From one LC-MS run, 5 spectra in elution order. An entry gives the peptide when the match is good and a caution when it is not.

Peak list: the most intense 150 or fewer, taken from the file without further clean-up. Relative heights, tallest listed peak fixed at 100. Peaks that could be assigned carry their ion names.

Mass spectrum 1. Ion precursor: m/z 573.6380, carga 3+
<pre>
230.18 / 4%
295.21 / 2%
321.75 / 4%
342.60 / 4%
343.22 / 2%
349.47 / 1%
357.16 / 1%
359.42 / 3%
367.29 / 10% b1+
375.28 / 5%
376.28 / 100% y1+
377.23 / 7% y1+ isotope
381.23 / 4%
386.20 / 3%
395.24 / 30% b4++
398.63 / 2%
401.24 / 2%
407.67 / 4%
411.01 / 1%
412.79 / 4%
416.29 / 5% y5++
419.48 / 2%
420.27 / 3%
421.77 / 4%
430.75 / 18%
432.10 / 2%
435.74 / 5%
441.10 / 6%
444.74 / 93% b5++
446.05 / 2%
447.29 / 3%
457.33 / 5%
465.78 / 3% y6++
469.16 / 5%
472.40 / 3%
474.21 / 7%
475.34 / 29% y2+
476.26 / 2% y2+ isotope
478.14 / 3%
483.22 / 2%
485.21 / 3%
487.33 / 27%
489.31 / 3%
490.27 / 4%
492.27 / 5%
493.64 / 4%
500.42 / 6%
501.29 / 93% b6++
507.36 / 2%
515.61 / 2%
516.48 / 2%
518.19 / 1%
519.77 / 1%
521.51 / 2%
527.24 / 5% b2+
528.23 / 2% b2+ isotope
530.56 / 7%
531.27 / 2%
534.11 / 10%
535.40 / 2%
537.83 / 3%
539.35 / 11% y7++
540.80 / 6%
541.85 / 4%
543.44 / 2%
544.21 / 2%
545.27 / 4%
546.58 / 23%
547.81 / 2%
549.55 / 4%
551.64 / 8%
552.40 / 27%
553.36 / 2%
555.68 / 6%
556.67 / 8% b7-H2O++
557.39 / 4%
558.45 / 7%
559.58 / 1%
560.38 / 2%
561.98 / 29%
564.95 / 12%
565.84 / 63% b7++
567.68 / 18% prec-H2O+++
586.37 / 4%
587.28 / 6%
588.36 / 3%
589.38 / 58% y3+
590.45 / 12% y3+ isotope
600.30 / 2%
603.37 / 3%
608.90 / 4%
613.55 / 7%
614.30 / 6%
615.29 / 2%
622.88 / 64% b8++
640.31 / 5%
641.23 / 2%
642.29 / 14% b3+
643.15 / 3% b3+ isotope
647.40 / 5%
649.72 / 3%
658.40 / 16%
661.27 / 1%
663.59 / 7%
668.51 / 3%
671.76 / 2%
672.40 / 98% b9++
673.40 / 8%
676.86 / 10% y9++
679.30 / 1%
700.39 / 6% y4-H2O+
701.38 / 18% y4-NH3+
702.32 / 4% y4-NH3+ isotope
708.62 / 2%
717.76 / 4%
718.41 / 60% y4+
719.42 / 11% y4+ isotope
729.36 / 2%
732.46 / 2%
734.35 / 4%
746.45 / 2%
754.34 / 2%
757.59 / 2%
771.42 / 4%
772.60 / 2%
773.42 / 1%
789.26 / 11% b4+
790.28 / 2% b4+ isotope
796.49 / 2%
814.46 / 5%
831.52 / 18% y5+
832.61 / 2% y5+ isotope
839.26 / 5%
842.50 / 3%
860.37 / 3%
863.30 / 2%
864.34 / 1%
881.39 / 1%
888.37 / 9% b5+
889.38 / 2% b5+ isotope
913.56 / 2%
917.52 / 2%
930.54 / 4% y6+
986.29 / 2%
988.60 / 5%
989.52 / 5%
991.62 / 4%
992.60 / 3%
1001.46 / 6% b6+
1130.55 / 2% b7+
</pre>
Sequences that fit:
1. [+229.1629]-HC[+57.0215]N[+0.9840]M[+15.9949]VLENVK[+229.1629] (99%)
Molecular formula: C67[13C]8H125N17[15N]2O22S2
Error: +1.4 ppm
Bonds covered: 9 of 9
Protein: Small nuclear ribonucleoprotein Sm D2 (SNRPD2, P62316)
Taxon: Homo sapiens
Residues whose order the peaks leave open: none

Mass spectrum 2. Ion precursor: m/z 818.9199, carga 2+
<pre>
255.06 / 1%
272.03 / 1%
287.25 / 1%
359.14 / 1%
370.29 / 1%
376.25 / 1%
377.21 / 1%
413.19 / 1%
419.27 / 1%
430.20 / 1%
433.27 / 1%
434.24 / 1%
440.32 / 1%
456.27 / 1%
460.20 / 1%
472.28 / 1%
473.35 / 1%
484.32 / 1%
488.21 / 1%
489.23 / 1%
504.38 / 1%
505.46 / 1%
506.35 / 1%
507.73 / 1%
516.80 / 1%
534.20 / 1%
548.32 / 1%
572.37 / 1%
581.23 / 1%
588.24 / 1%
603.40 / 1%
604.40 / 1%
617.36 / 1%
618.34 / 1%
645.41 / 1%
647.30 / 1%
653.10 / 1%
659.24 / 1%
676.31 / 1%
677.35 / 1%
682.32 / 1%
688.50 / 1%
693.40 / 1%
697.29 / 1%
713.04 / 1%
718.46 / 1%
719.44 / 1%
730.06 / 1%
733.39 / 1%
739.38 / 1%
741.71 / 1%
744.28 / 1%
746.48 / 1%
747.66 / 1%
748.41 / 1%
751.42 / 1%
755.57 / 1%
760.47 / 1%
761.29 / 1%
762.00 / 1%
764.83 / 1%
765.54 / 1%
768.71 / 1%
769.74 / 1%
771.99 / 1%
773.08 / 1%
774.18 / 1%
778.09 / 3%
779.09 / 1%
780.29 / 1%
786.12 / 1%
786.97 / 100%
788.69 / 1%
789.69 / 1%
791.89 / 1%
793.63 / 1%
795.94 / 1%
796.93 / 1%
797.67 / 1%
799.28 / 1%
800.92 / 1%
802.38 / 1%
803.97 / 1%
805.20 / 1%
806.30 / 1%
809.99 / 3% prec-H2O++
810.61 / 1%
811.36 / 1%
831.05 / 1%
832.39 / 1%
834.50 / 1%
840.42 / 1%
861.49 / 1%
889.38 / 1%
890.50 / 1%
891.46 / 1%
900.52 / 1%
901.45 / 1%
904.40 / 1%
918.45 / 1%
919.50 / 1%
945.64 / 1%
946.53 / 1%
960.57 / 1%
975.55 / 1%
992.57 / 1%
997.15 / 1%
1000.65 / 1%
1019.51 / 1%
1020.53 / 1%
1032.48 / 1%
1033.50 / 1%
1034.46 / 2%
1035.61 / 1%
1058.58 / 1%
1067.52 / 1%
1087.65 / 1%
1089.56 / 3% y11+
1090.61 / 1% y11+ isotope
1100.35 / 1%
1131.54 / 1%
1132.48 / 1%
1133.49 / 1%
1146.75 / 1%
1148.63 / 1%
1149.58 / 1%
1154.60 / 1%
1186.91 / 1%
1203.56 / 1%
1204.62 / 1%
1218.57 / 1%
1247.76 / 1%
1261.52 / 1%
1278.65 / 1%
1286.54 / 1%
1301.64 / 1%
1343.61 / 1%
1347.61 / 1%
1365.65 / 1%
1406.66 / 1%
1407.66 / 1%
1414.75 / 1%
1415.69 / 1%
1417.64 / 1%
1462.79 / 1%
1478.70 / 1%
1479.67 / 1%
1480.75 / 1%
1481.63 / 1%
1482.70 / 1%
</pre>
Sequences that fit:
1. [+229.1629]-GM[+15.9949]NPTGTGAVSFPR (60%)

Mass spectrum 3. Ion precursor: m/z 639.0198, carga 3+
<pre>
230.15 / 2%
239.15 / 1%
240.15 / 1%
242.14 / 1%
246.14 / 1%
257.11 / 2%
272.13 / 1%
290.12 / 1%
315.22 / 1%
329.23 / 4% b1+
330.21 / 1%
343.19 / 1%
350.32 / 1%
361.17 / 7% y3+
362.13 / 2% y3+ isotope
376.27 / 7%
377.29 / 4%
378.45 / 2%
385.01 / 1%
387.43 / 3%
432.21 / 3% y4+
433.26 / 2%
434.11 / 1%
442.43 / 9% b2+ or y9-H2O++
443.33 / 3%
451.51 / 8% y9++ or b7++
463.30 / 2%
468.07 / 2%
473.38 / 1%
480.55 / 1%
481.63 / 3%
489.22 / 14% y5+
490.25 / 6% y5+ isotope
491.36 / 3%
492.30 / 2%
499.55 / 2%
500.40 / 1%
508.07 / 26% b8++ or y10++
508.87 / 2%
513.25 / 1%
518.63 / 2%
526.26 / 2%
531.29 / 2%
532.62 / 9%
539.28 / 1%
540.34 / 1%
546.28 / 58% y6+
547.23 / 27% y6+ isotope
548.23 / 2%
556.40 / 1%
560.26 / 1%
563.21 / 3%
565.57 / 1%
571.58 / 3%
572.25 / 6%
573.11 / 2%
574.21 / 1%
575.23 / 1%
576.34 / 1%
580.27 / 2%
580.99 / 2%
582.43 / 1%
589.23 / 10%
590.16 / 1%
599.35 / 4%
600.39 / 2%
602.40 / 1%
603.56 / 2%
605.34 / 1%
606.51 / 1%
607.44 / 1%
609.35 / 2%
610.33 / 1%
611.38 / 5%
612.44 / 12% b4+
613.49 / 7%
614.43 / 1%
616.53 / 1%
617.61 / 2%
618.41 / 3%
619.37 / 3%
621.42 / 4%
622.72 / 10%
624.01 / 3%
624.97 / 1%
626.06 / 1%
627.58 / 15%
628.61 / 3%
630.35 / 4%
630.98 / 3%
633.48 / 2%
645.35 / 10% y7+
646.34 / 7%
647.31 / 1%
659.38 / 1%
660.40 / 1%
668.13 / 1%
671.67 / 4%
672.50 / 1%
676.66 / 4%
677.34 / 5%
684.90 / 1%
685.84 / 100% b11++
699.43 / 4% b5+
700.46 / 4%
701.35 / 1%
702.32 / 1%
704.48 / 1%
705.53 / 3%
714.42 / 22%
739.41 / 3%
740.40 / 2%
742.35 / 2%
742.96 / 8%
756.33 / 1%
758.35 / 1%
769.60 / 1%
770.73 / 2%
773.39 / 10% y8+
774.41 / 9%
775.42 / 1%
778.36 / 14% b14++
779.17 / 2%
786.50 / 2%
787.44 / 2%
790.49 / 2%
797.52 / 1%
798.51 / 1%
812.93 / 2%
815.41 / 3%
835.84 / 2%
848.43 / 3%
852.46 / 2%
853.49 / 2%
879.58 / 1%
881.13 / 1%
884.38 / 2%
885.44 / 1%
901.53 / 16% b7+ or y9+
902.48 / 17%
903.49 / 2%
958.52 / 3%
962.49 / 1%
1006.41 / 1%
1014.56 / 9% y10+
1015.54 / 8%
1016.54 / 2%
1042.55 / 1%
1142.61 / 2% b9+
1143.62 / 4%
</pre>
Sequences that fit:
1. [+229.1629]-VIGLSSDLQQVGGAS[+27.9949]AR (85%)
Molecular formula: C78[13C]4H140N23[15N]O28
Error: +0.1 ppm
Bonds covered: 10 of 16
Protein: Eukaryotic translation initiation factor 3 subunit F (EIF3F, O00303)
Taxon: Homo sapiens
Residues whose order the peaks leave open: I2-L4, S6-D7, L8-Q9, S15-R17

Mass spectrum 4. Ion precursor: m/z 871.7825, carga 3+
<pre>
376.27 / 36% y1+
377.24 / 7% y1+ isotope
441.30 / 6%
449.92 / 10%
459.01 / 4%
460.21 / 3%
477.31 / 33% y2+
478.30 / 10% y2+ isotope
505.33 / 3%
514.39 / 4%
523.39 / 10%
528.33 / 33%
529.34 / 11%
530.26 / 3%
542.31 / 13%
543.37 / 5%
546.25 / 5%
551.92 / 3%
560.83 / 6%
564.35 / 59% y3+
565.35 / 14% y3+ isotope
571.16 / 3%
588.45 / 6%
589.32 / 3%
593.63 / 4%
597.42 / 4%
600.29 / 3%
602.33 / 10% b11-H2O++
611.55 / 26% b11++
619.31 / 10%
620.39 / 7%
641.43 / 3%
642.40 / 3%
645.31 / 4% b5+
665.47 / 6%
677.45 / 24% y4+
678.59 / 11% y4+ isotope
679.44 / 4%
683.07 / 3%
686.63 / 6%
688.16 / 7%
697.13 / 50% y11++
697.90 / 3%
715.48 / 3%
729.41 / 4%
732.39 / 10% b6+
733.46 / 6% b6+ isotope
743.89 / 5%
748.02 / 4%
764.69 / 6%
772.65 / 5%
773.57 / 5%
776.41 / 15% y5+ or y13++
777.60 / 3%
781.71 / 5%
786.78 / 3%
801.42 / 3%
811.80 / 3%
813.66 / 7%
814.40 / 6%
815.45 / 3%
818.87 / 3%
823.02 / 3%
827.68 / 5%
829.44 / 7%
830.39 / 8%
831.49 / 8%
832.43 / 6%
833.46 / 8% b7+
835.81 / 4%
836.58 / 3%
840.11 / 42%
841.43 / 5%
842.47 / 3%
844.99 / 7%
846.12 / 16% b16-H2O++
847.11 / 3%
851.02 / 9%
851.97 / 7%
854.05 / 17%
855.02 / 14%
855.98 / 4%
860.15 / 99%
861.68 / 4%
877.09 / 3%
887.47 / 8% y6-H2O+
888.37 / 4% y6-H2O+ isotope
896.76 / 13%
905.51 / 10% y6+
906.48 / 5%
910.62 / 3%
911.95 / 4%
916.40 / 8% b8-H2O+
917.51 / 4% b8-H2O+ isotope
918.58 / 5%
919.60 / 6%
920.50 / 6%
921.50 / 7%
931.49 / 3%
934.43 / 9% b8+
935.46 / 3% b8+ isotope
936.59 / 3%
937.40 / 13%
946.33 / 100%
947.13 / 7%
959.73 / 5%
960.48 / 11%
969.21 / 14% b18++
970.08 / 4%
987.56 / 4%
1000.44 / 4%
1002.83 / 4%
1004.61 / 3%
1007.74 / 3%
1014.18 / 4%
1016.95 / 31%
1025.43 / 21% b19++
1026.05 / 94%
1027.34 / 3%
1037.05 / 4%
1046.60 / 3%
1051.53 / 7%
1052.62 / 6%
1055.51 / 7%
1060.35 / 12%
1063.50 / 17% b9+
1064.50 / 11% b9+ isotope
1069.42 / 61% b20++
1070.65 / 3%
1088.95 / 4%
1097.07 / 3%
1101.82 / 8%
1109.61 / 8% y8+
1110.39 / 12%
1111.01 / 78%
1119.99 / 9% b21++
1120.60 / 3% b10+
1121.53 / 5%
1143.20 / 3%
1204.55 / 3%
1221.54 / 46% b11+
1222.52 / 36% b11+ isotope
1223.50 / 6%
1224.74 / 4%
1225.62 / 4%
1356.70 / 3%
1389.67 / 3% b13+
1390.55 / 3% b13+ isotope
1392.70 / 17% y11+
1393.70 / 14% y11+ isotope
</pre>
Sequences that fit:
1. [+229.1629]-AASADSTTEGTPADGFT[+27.9949]VLSTK[+229.1629] (90%)
Molecular formula: C106[13C]8H183N25[15N]2O42
Error: +1.3 ppm
Bonds covered: 14 of 21
Protein: Core histone macro-H2A.1 (MACROH2A1, O75367)
Taxon: Homo sapiens
Residues whose order the peaks leave open: A1-D5, P12-A13, G15-F16, T17-V18

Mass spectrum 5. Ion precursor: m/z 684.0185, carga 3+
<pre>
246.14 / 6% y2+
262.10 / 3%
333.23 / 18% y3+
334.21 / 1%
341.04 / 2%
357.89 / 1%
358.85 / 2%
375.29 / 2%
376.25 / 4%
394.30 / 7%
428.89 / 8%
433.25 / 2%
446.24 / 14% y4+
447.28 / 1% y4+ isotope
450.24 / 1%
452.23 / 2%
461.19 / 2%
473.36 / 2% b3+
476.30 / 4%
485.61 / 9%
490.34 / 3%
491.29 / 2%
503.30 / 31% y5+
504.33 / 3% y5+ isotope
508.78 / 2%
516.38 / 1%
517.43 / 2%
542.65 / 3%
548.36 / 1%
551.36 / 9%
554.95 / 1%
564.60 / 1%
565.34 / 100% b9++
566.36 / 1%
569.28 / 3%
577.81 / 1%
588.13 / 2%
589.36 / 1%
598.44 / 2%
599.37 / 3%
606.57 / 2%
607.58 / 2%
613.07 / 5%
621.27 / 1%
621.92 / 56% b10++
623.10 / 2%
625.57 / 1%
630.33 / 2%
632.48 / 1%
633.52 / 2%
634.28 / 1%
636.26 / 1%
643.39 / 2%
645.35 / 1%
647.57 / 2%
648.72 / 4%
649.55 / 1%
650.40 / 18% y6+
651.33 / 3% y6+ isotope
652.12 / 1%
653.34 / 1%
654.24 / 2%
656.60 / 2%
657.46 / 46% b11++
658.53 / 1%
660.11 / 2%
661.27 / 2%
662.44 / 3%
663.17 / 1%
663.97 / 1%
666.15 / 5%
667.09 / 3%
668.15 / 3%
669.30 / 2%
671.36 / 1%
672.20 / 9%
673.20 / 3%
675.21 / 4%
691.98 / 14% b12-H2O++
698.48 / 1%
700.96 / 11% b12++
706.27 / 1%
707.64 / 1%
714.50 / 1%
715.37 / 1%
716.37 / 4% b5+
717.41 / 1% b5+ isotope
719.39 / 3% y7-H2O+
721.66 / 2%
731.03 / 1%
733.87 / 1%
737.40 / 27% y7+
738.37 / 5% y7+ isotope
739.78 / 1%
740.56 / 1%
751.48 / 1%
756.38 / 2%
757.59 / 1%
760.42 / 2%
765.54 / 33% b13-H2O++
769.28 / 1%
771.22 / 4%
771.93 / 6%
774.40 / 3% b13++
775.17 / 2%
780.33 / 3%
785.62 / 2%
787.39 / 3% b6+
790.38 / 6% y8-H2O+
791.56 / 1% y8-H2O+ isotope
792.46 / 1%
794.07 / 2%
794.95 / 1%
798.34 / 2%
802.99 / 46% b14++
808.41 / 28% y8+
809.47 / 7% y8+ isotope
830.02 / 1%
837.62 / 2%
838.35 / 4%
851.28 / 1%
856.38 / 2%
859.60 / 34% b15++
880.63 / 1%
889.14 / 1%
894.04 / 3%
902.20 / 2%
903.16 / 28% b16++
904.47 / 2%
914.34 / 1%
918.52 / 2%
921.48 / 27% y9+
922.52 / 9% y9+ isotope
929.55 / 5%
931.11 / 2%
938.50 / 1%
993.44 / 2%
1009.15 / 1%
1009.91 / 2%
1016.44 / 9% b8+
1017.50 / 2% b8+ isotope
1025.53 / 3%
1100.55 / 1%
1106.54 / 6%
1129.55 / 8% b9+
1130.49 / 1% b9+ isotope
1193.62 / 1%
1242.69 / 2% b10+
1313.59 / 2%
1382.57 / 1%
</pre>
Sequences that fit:
1. [+229.1629]-GDADQAS[+27.9949]NILASFGLSAR (85%)
Molecular formula: C84[13C]4H141N24[15N]O31
Error: +0.3 ppm
Bonds covered: 12 of 17
Protein: Matrin-3 (MATR3, P43243)
Taxon: Homo sapiens
Residues whose order the peaks leave open: G1-A3, D4-Q5, S7-N8, A17-R18

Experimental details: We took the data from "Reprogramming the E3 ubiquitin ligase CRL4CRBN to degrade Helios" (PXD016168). Source organism: Homo sapiens. The sample: run type: fraction series; strain: Jurkat; material: cells; health: T-cell acute lymphoblastic leukemia cell line; time: 4 hours; tmt channels: vehicle (DMSO) x3, ALV1 1 µM, ALV2 1 µM; fraction: 2. Enzyme: trypsin. These are CID spectra acquired on Orbitrap Fusion Lumos. MS2 resolution: low (0.5 m/z tolerance).